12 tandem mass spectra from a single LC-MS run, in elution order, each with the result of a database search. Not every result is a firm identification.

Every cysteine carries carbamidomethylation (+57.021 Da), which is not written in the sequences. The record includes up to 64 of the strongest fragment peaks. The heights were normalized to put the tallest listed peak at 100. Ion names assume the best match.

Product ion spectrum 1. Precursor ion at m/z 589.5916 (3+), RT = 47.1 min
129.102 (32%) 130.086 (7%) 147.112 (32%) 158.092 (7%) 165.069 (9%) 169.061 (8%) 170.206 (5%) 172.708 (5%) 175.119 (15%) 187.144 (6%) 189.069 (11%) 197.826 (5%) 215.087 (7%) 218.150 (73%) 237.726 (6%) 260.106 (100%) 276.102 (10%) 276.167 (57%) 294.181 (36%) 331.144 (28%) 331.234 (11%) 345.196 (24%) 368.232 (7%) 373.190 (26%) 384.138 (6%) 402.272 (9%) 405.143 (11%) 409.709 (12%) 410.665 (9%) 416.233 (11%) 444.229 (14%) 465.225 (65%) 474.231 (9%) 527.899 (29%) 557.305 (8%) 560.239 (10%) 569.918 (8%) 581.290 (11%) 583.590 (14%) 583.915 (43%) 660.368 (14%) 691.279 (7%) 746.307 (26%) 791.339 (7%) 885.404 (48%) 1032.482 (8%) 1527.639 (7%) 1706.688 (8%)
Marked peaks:
175.119  y1 +R
276.167  y2 +T
409.709  y6++
474.231  y7++ +E
791.339  y12++
527.899  y12+++
691.279  b6
746.307  b12++
465.225  y7-H2O++
169.061  b2-NH3
158.092  a2
583.590  precursor-H2O+++
583.915  precursor-NH3+++
ID: ANPEQLEEQREETR, carrying a calcium ion in place of two protons (+37.947 Da) at an undetermined site (prob. 40%)
Neutral mass: 1765.753 Da

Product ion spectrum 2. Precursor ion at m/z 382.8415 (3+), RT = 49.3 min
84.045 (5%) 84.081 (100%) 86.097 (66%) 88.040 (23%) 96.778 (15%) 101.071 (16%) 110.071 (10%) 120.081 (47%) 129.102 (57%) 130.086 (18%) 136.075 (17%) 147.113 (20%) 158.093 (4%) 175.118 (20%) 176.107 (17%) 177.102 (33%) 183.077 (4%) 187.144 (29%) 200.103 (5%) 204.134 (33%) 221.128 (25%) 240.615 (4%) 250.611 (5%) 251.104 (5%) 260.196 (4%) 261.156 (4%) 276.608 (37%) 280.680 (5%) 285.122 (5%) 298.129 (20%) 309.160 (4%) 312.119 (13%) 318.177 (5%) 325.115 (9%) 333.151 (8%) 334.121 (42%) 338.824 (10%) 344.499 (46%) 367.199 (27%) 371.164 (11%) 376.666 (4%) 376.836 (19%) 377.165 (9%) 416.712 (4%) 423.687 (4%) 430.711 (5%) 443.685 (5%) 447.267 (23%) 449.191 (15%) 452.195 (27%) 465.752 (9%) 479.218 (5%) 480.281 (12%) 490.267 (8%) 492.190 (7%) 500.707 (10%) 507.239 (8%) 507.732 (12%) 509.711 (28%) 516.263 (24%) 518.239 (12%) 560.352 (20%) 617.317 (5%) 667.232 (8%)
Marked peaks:
147.113  y1 +K
204.134  y2 +G
367.199  y3 +Y
480.281  y4 +L
430.711  y7++ +KVD(ca)
344.499  y9+++ +GN
667.232  b6
334.121  b6++
500.707  b9++ +LYG
129.102  y1-H2O
130.086  y1-NH3
479.218  y8-NH3++
507.239  y9-H2O++
507.732  y9-NH3++
325.115  b6-H2O++
492.190  b9-NH3++
88.040  a1
376.836  precursor-H2O+++
377.165  precursor-NH3+++
84.081  imm K-NH3
86.097  imm L/I
136.075  imm Y
ID: DGNKVDLYGK, carrying a calcium ion in place of two protons (+37.947 Da) at an undetermined site (prob. 90%)
Neutral mass: 1145.503 Da

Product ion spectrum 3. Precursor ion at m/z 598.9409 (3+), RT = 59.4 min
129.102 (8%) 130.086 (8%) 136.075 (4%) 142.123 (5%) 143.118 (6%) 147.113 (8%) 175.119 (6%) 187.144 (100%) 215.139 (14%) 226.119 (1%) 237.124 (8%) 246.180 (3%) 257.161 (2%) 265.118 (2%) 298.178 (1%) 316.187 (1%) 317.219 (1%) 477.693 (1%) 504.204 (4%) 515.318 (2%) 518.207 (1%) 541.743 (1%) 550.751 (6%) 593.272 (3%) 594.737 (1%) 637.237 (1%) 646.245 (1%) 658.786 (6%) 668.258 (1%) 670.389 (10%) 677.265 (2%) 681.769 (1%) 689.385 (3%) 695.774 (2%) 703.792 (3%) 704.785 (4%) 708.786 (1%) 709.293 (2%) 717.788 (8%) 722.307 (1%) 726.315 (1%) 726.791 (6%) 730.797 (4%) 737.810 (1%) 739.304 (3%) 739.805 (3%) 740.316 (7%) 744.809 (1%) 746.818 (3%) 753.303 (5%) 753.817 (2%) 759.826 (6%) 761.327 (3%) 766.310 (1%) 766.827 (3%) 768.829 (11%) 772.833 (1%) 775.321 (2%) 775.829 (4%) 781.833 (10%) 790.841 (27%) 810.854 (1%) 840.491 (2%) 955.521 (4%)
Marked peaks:
147.113  y1 +K
246.180  y2 +V
317.219  y3 +A
515.318  y5 +PT
689.385  y7 +SS
658.786  y14++
740.316  y15++ +Y
790.841  y16++ +T
215.139  b2 +TI
316.187  b3 +T
129.102  y1-H2O
130.086  y1-NH3
781.833  y16-H2O++
298.178  b3-H2O
187.144  a2
237.124  TY-CO internal
265.118  TY internal
136.075  imm Y
ID: TITYTDSSGAASSPTAVK, carrying a calcium ion in place of two protons (+37.947 Da) at an undetermined site (prob. 40%)
Neutral mass: 1793.801 Da

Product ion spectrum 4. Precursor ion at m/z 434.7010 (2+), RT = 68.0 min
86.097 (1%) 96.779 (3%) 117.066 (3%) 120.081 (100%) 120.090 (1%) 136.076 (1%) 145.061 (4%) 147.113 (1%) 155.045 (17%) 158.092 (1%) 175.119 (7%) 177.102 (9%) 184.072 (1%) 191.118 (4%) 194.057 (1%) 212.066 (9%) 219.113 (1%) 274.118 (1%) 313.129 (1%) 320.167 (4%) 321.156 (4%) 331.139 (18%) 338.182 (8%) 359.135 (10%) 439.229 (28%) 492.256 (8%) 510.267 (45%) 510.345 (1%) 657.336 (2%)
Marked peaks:
175.119  y1 +R
338.182  y2 +Y
439.229  y3 +T
510.267  y4 +A
657.336  y5 +F
155.045  b2 +GN(-nh3)
212.066  b3 +G
359.135  b4 +F
158.092  y1-NH3
321.156  y2-NH3
492.256  y4-H2O
320.167  y5-H2O++
194.057  b3-H2O
184.072  a3
331.139  a4
191.118  FA-CO internal
219.113  FA internal
120.081  imm F
136.076  imm Y
ID: GN(-nh3)GFATYR (prob. 75%)
Neutral mass: 867.387 Da

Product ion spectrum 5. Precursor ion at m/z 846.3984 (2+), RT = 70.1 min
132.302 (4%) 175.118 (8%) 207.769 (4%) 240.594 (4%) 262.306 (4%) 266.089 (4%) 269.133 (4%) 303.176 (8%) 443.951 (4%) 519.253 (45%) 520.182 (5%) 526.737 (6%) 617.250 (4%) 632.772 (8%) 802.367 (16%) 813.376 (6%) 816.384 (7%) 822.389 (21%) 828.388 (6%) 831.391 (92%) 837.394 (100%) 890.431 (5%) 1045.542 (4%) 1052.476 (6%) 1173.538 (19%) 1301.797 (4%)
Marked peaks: no ion series assigned
ID: not identified
Neutral mass: 1690.782 Da

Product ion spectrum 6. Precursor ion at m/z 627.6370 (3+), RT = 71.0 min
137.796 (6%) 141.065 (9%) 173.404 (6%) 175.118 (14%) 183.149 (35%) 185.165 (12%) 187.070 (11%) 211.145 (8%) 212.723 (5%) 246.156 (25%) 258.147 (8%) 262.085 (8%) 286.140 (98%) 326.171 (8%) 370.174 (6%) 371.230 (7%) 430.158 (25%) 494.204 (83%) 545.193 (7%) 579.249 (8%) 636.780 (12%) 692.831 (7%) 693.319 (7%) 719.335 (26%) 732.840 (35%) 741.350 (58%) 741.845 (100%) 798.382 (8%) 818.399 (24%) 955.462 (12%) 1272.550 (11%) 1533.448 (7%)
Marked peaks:
175.118  y1 +R
246.156  y2 +A
719.335  y6
818.399  y7 +V
955.462  y8 +H
1272.550  y11 +DSN(deam)
636.780  y11++
693.319  y12++ +L
741.845  y13++ +P
798.382  y14++ +L
187.070  b2 +AD
286.140  b3 +V
732.840  y13-H2O++
258.147  a3
183.149  LP-CO internal
211.145  LP internal
326.171  PLD internal
ID: ADVLPLDSN(deam)HVNTEEAR (prob. 95%)
Neutral mass: 1879.889 Da
Residues the ladder does not order: A1-D2, D7-N9, N12-E15

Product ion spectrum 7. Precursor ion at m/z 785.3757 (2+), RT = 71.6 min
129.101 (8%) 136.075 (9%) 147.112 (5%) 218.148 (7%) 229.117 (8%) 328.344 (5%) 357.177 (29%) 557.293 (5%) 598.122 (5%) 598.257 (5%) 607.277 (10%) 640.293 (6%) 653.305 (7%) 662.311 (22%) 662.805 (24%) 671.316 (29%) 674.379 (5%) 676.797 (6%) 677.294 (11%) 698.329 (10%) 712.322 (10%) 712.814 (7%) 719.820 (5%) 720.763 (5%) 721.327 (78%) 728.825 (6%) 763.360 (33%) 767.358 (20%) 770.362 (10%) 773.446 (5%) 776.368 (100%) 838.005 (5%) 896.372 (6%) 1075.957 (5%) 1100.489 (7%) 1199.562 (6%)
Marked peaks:
147.112  y1 +K
218.148  y2 +A
674.379  y6
773.446  y7 +V
1100.489  y10 +SSD(ca)
671.316  y12++ +QL
728.825  y13++ +D
229.117  b2 +ID
357.177  b3 +Q
557.293  b5 +LS
896.372  b8 +SD(ca)V
129.101  y1-H2O
662.311  y12-H2O++
662.805  y12-NH3++
719.820  y13-H2O++
776.368  precursor-H2O++
ID: IDQLSSDVQTLNAK + a calcium ion in place of two protons (+37.947 Da) (site open) (prob. 90%)
Neutral mass: 1568.737 Da

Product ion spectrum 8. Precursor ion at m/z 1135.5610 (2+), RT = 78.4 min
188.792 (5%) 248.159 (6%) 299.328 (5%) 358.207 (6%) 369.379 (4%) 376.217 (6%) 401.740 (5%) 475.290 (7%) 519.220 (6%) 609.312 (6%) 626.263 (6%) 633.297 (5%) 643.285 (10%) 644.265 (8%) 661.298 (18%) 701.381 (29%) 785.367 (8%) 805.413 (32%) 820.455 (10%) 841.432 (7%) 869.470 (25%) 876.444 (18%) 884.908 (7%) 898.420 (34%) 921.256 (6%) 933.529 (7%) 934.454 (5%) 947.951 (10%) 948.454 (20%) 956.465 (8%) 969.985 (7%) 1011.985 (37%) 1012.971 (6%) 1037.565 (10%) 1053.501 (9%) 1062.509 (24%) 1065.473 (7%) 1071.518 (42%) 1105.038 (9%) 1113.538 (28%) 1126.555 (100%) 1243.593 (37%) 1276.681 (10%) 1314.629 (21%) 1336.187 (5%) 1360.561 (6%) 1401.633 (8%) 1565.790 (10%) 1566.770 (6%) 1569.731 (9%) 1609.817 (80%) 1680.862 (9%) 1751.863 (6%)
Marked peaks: no ion series assigned
ID: unassigned
Neutral mass: 2269.107 Da

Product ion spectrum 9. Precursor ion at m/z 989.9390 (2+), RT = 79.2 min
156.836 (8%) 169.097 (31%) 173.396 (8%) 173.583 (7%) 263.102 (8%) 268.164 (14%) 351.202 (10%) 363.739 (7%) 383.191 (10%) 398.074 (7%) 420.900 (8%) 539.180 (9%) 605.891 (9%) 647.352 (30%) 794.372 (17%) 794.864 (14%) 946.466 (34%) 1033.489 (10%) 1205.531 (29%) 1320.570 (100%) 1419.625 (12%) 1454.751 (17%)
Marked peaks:
647.352  y5
946.466  y8 +PDS
1033.489  y9 +S
1205.531  y11 +GD
1320.570  y12 +N(deam)
1419.625  y13 +V
794.372  y15++ +PA
263.102  b2 +FD
169.097  PA internal
268.164  PAV internal
383.191  PAVN(deam) internal
ID: FDEPAVN(deam)GDSPDSPFQQK (prob. 90%)
Neutral mass: 1977.863 Da
Residues the ladder does not order: F1-D2, P4-A5, G8-D9, P11-S13, P14-K18

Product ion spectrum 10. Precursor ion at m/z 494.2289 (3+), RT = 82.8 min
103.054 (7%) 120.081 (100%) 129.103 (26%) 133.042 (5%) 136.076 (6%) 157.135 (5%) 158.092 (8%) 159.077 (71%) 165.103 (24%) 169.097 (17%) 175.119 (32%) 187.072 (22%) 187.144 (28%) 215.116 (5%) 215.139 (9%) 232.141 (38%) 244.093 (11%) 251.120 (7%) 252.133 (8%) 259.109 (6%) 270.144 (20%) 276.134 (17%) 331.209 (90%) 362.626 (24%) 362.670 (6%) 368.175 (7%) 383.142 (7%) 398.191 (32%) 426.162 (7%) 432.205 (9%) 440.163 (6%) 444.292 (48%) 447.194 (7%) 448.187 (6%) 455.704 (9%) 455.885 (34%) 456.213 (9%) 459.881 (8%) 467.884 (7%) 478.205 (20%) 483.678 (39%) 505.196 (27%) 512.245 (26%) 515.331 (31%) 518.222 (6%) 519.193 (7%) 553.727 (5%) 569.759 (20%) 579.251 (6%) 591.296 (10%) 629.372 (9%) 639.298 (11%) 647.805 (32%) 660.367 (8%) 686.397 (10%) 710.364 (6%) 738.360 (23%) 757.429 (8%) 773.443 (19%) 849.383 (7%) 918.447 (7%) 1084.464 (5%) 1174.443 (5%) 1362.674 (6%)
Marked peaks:
175.119  y1 +R
232.141  y2 +G
331.209  y3 +V
444.292  y4 +L
515.331  y5 +A
629.372  y6 +N
686.397  y7 +G
757.429  y8 +A
455.704  y9++ +D(ca)
512.245  y10++ +I
569.759  y11++ +D
647.805  y13++ +GV
432.205  y13+++
455.885  y14+++ +A
187.072  b2 +DA
244.093  b3 +G
158.092  y1-NH3
215.116  y2-NH3
447.194  y9-NH3++
639.298  y13-NH3++
159.077  a2
ID: DAGVDIDAGNALVGR, carrying a calcium ion in place of two protons (+37.947 Da) at an undetermined site (prob. 90%)
Neutral mass: 1479.665 Da

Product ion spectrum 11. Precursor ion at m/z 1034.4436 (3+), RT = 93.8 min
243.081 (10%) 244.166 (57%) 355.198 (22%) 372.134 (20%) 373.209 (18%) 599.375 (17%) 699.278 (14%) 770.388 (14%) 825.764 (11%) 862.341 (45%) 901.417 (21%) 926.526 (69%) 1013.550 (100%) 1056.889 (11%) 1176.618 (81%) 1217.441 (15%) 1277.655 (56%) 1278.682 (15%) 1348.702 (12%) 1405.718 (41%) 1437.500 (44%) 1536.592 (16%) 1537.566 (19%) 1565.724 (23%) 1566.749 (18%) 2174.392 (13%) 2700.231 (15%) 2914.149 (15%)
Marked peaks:
244.166  y2 +PK
373.209  y3 +E
599.375  y5 +LI
926.526  y8 +PTE
1013.550  y9 +S
1176.618  y10 +Y
1277.655  y11 +T
1348.702  y12 +A
1405.718  y13 +G
699.278  b6
862.341  b7 +Y
1437.500  b12
1536.592  b13 +V
355.198  y3-H2O
ID: CKSPDQ(-nh3)YGDNCEVCGATYSPTELIEPK (prob. 65%)
Neutral mass: 3100.309 Da

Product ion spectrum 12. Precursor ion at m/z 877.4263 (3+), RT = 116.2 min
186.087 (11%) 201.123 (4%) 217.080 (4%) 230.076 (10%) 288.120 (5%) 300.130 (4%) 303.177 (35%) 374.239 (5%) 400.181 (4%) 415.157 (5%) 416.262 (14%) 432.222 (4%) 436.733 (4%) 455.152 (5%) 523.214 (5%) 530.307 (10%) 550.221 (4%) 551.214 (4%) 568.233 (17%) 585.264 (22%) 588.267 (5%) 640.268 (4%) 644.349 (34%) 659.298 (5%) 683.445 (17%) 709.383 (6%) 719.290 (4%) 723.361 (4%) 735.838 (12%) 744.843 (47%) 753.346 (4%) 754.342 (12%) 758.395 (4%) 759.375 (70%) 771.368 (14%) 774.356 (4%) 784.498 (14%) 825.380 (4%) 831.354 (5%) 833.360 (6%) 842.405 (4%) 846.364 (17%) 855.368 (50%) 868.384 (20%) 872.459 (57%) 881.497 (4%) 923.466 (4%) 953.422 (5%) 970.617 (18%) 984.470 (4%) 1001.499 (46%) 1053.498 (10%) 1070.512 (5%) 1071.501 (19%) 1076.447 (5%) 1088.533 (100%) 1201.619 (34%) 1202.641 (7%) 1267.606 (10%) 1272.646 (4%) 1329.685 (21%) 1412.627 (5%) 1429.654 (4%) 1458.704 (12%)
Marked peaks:
303.177  y2 +QR
416.262  y3 +L
530.307  y4 +N
644.349  y5 +N
759.375  y6 +N(deam)
872.459  y7 +I
436.733  y7++
1001.499  y8 +E
1088.533  y9 +S
1201.619  y10 +L
1272.646  y11 +A
1329.685  y12 +G
1458.704  y13 +E
186.087  b2 +NA
300.130  b3 +N
415.157  b4 +D
585.264  b6 +GI
771.368  b8 +SV
842.405  b9 +A
1071.501  b11 +QT
1429.654  b15
984.470  y8-NH3
1070.512  y9-H2O
455.152  b5-NH3
568.233  b6-NH3
753.346  b8-H2O
754.342  b8-NH3
825.380  b9-NH3
953.422  b10-NH3
1053.498  b11-H2O
1412.627  b15-NH3
201.123  IS internal
217.080  SE internal
230.076  ND internal
288.120  TEG internal
400.181  NDGI internal
ID: NANDGISVAQTTEGALSEIN(deam)NNLQR (prob. 98%)
Neutral mass: 2629.257 Da
Residues the ladder does not order: N1-A2, G5-I6, S7-V8, Q10-T11, Q24-R25

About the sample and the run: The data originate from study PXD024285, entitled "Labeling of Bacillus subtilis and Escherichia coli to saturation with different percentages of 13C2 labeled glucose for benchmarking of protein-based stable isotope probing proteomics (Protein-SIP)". Species in the dataset: Escherichia coli and Bacillus subtilis subsp. subtilis 6051-HGW. The sample: strain: K12; material: cells; medium: M9 minimal medium with glucose; treatment: glucose-2-13C labeling; dose: 0% 13C2 glucose (natural abundance). The digestion used trypsin. Tandem mass spectra were obtained on Q Exactive Plus by means of HCD fragmentation.